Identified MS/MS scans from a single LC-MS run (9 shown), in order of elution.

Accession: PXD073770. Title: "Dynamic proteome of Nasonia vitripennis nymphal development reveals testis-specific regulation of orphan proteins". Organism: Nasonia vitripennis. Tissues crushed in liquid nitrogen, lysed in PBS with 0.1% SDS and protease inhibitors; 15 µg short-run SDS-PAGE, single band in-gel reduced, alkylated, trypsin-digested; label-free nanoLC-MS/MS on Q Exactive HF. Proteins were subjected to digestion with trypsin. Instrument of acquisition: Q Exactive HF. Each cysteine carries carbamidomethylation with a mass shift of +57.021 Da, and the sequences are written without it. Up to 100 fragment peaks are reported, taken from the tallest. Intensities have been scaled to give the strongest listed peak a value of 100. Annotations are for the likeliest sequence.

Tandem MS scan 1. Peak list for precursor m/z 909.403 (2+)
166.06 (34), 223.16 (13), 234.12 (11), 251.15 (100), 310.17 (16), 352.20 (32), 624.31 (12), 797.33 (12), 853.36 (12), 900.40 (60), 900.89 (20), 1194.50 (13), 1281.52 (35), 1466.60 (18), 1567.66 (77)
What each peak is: a2 = 223.16; b2 = 251.15; b3 = 352.20; b7 = 624.31; y6 = 797.33; precursor-H2O++ = 900.40; precursor-NH3++ = 900.89; y10 = 1194.50; y11 = 1281.52; y14 = 1466.60; y15 = 1567.66
Rank 1: IHTGGASGPQDCGNQYR (probable, 90%)
Molecular formula: C73H112N26O27S
Calculated monoisotopic mass: 1816.7911 Da
Precursor neutral mass: 1816.791 Da

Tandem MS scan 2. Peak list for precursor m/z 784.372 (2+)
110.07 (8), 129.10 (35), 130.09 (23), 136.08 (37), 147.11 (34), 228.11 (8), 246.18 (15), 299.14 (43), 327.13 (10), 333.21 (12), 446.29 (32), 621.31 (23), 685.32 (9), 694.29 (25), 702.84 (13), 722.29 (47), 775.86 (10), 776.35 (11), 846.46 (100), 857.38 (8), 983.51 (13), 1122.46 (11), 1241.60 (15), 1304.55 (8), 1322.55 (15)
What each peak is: immonium H = 110.07; y1-H2O = 129.10; y1-NH3 = 130.09; immonium Y = 136.08; y1 = 147.11; y2 = 246.18; a2 = 299.14; b2 = 327.13; y3 = 333.21; y4 = 446.29; y12++ = 621.31; a6 = 694.29; y13++ = 702.84; b6 = 722.29; precursor-NH3++ = 775.86; precursor-NH3++ isotope = 776.35; y8 = 846.46; y9 = 983.51; b10 = 1122.46; y12 = 1241.60; b12-H2O = 1304.55; b12 = 1322.55
Rank 1: YYGNSHPTSDLSVK (secure, 99%)
Molecular formula: C69H102N18O24
Calculated monoisotopic mass: 1566.7314 Da
Precursor neutral mass: 1566.729 Da

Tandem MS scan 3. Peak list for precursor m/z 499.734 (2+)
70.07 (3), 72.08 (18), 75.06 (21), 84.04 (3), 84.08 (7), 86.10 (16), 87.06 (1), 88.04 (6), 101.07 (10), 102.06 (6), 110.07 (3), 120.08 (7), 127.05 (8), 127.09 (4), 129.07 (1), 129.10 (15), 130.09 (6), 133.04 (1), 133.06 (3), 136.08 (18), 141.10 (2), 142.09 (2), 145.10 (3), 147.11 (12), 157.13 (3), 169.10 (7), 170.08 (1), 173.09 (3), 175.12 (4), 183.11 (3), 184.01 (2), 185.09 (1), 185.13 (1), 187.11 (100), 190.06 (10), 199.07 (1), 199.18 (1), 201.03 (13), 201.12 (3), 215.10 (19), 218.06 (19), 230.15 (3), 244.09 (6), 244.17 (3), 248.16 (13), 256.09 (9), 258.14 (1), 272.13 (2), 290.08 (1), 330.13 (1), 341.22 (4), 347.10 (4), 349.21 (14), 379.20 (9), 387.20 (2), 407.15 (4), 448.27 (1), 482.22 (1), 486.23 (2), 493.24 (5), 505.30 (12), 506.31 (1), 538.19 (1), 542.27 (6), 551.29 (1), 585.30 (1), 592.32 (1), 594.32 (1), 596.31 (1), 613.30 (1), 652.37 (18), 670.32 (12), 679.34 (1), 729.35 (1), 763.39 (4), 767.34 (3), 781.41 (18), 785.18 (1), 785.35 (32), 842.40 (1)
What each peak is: immonium V = 72.08; immonium E-H2O = 84.04; immonium K-NH3 = 84.08; immonium E = 102.06; immonium F = 120.08; y1-H2O = 129.10; y1-NH3 = 130.09; immonium C(cam) = 133.04; y1 = 147.11; a2 = 190.06; b2 = 218.06; y2-H2O = 230.15; y2 = 248.16; internal-GVT = 258.14; b3 = 347.10; y3 = 349.21; y4 = 448.27; y5 = 505.30; y6 = 652.37; y7-H2O = 763.39; y7 = 781.41
Rank 1: GCEFGVTTK (secure, 99%)
Molecular formula: C42H67N11O15S
Calculated monoisotopic mass: 997.4539 Da
Precursor neutral mass: 997.453 Da
Another precursor seems to contribute: DVDGAYMTK, 2+, precursor 500.23. Ions: b2 = 215.10; b3 = 330.13; y3 = 379.20; y4 = 542.27; y5 = 613.30; y6 = 670.32; y7 = 785.35

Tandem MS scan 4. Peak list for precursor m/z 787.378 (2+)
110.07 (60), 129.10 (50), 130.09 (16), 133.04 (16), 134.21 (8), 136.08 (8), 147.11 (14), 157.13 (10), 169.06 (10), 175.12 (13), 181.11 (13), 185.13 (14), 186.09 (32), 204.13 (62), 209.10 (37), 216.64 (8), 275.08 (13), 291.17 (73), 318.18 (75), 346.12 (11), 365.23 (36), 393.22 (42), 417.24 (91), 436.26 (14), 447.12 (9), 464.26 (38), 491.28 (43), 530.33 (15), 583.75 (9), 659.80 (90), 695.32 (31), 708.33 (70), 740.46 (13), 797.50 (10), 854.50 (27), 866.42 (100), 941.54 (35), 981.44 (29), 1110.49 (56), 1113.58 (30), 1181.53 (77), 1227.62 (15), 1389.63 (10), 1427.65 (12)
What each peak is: immonium H = 110.07; y1-H2O = 129.10; y1-NH3 = 130.09; immonium Y = 136.08; y1 = 147.11; a2 = 157.13; internal-AH-CO = 181.11; b2 = 185.13; y2 = 204.13; internal-AH = 209.10; y3 = 291.17; a4 = 365.23; b4 = 393.22; a5 = 436.26; b5 = 464.26; y5 = 491.28; y12++ = 659.80; y13++ = 695.32; b7 = 708.33; y8 = 866.42; y9 = 981.44; y10 = 1110.49; y11 = 1181.53; y13 = 1389.63; b14 = 1427.65
Rank 1: ALAHAEDPYDTVSGK (secure, 99%)
Molecular formula: C68H104N18O25
Calculated monoisotopic mass: 1572.7420 Da
Precursor neutral mass: 1572.741 Da

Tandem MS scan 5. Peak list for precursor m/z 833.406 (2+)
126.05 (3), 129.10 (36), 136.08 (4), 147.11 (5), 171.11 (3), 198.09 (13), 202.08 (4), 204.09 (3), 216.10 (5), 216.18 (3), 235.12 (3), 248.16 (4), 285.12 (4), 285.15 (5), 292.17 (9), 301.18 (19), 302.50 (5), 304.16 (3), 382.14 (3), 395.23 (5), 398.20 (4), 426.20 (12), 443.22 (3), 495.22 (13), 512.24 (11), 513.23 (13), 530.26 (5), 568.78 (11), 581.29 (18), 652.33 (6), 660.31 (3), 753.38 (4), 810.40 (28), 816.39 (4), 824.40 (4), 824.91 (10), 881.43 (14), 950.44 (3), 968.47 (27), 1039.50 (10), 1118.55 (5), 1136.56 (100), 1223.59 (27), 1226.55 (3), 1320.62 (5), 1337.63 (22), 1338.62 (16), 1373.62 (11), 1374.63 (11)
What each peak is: y1-H2O = 129.10; y1 = 147.11; internal-GL = 171.11; b3-H2O = 198.09; internal-NS = 202.08; b3 = 216.10; y2 = 248.16; internal-GLN = 285.15; y3 = 395.23; b5-NH3 = 426.20; b5 = 443.22; b6-H2O = 512.24; b6-NH3 = 513.23; b6 = 530.26; y12++ = 568.78; y5 = 581.29; y6 = 652.33; y14-H2O++ = 660.31; y7 = 753.38; y8 = 810.40; precursor-H2O++ = 824.40; y9 = 881.43; y10 = 968.47; y11 = 1039.50; y12-H2O = 1118.55; y12 = 1136.56; y13 = 1223.59; y14 = 1337.63
Rank 1: GTGLNSPASAGTAGEFTK (secure, 99%)
Molecular formula: C70H112N20O27
Calculated monoisotopic mass: 1664.8006 Da
Precursor neutral mass: 1664.797 Da

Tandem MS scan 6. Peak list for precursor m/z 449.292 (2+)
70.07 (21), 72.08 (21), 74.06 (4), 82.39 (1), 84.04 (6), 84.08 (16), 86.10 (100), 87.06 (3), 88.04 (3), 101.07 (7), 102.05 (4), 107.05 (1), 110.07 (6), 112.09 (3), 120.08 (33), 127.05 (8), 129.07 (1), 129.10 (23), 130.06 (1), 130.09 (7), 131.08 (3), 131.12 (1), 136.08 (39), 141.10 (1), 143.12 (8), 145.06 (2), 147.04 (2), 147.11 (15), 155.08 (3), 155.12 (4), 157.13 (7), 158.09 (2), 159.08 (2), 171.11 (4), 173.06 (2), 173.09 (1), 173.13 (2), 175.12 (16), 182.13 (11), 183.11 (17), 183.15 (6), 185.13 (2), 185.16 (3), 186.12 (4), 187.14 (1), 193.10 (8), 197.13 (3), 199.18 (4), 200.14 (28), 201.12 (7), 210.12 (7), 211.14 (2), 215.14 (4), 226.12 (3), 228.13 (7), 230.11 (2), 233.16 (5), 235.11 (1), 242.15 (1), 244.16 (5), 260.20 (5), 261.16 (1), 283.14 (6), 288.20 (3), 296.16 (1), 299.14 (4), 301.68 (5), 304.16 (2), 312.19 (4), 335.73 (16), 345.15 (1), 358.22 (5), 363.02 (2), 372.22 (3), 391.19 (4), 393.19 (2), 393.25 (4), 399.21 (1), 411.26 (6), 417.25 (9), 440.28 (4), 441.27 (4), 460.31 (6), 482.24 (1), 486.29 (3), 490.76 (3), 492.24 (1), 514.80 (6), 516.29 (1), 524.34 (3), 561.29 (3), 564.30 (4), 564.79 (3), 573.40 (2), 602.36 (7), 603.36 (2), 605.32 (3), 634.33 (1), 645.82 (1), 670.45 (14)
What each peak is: immonium P = 70.07; immonium V = 72.08; immonium T = 74.06; immonium Q-NH3 = 84.04; immonium K-NH3 = 84.08; immonium L/I = 86.10; a1 = 101.07; y1-H2O = 129.10; y1-NH3 = 130.09; y1 = 147.11; a2 = 200.14; b2-H2O = 210.12; b2 = 228.13; y2 = 260.20; internal-PIT = 312.19; y6++ = 335.73; internal-VPIT = 411.26; precursor-H2O++ = 440.28; y4 = 460.31; internal-PITVL = 524.34; y5 = 573.40; y6 = 670.45
Rank 1: QVPITVLK (secure, 98%)
Molecular formula: C42H76N10O11
Calculated monoisotopic mass: 896.5695 Da
Precursor neutral mass: 896.569 Da

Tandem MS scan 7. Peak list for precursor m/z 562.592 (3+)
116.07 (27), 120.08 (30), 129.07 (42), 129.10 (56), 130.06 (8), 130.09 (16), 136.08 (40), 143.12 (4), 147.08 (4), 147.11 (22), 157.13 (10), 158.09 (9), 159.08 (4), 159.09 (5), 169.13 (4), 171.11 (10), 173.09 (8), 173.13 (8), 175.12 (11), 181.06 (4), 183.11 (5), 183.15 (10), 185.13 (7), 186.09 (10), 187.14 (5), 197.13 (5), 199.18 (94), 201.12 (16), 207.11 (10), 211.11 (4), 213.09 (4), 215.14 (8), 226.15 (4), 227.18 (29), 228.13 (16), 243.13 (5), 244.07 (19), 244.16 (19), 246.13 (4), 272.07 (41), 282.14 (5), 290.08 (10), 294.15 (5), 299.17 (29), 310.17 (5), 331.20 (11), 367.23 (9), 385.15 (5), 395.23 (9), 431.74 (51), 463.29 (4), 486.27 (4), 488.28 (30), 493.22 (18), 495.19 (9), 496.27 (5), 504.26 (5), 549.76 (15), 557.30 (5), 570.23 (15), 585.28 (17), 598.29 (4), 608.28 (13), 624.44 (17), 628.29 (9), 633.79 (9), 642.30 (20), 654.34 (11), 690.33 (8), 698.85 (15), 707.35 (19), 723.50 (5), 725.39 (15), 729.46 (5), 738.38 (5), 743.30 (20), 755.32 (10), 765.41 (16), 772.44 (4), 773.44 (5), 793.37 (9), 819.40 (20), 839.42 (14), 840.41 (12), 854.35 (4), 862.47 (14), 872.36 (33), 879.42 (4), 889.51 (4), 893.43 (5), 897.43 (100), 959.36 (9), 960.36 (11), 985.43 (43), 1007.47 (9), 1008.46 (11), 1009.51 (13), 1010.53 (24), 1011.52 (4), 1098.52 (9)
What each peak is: y1-H2O = 129.10; y1-NH3 = 130.09; y1 = 147.11; y2-H2O = 226.15; y2 = 244.16; b2-H2O = 272.07; b2 = 290.08; internal-LNA = 299.17; y3 = 331.20; b3-H2O = 385.15; y8++ = 493.22; y9++ = 549.76; b5-H2O = 570.23; y10++ = 585.28; y5 = 628.29; y11-NH3++ = 633.79; y11++ = 642.30; y12-NH3++ = 690.33; y12++ = 698.85; y6 = 743.30; y7-H2O = 854.35; y7 = 872.36; y8 = 985.43; y9 = 1098.52
Rank 1: ECLNALLEDCHSPK (secure, 99%)
Molecular formula: C69H112N20O25S2
Calculated monoisotopic mass: 1684.7549 Da
Precursor neutral mass: 1684.754 Da

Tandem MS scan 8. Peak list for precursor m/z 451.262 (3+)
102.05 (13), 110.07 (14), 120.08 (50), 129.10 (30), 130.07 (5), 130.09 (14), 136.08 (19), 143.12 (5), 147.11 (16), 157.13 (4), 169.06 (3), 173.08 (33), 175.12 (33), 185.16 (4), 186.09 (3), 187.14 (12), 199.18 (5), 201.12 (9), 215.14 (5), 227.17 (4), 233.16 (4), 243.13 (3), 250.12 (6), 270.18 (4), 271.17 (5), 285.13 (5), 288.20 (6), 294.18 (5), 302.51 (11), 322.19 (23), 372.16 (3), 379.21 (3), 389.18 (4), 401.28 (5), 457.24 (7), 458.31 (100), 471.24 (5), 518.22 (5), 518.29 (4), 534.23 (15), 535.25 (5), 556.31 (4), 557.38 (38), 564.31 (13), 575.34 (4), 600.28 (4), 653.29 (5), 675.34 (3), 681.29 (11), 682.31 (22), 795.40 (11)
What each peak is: immonium E = 102.05; immonium F = 120.08; immonium Y = 136.08; y1 = 175.12; internal-LL-CO = 199.18; internal-LL = 227.17; a2 = 250.12; internal-LVG = 270.18; y2-NH3 = 271.17; y2 = 288.20; b3-NH3 = 389.18; y3 = 401.28; y4 = 458.31; b4-NH3 = 518.22; internal-KEFL = 518.29; b4 = 535.25; y5 = 557.38; b5 = 682.31; b6 = 795.40
Rank 1: NYKEFLVGLLR (secure, 99%)
Molecular formula: C64H102N16O16
Calculated monoisotopic mass: 1350.7660 Da
Precursor neutral mass: 1350.764 Da

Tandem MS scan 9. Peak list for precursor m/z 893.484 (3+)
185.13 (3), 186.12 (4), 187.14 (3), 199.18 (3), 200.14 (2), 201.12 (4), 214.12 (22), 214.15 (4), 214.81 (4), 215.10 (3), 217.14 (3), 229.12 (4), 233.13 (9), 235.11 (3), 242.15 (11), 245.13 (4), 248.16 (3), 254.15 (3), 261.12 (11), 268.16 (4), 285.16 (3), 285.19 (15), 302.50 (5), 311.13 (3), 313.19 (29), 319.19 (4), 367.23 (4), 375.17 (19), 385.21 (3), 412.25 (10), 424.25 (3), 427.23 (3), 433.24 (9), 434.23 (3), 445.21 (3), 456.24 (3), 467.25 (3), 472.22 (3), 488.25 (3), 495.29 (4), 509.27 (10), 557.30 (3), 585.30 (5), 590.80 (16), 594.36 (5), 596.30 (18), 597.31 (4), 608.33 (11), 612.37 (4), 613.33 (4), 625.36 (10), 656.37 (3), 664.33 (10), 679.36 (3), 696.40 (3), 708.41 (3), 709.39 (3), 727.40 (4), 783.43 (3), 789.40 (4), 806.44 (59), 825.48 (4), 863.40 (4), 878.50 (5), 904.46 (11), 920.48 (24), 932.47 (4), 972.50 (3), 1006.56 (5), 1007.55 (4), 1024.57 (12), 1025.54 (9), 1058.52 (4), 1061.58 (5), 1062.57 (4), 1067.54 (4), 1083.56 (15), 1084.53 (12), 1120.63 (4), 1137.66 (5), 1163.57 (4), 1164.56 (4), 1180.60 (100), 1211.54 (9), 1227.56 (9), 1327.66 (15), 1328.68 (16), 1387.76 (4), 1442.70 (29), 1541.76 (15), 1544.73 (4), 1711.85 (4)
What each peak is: internal-IA = 185.13; a3 = 186.12; internal-SI = 201.12; b3 = 214.12; internal-VD = 215.10; internal-PY-CO = 233.13; internal-IAG = 242.15; internal-FP = 245.13; y2 = 248.16; internal-PY = 261.12; a4 = 285.19; b4 = 313.19; y3 = 319.19; internal-PYN = 375.17; internal-GIVD = 385.21; b5 = 412.25; y4 = 433.24; internal-PYNP = 472.22; internal-YNPI = 488.25; b6-NH3 = 509.27; internal-PYNPI = 585.30; y10++ = 590.80; y5 = 596.30; b7-NH3 = 608.33; b7 = 625.36; y11++ = 664.33; b8-NH3 = 679.36; b8 = 696.40; y6 = 709.39; b9 = 783.43; y7-NH3 = 789.40; y7 = 806.44; b10-H2O = 878.50; y8 = 920.48; b12-H2O = 1006.56; b12-NH3 = 1007.55; b12 = 1024.57; y9 = 1083.56; b13-NH3 = 1120.63; b13 = 1137.66; y10-NH3 = 1163.57; y10 = 1180.60; y11 = 1327.66; y12 = 1442.70; y13 = 1541.76; y15 = 1711.85
Rank 1: GGVVVNVASIAGIVDFPYNPIYNATK (probable, 90%)
Molecular formula: C124H192N30O36
Calculated monoisotopic mass: 2677.4116 Da
Precursor neutral mass: 2677.430 Da